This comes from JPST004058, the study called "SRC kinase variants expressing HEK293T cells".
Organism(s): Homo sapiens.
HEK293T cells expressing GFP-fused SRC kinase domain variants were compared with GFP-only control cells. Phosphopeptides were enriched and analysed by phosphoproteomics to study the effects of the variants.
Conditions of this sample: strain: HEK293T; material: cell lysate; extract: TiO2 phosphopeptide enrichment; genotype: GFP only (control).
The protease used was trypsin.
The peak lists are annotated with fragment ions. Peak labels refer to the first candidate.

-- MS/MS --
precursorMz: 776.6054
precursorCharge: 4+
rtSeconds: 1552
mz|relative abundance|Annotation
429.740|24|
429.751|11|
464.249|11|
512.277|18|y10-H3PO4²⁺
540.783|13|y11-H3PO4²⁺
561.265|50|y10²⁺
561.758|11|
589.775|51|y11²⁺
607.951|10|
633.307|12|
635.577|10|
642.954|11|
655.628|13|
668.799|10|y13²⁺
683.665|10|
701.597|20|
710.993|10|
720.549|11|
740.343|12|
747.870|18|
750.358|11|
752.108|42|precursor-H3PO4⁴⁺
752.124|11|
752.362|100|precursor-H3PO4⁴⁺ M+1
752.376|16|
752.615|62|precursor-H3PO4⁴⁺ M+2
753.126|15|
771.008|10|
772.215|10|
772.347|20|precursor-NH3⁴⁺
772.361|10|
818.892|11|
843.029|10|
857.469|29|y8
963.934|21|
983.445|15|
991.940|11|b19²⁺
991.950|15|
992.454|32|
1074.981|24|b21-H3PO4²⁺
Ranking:
1. SDPVDPDKEPEKEDVSASGPS[Phospho]PEATQLAK	60%
Measured neutral mass: 3102.392 Da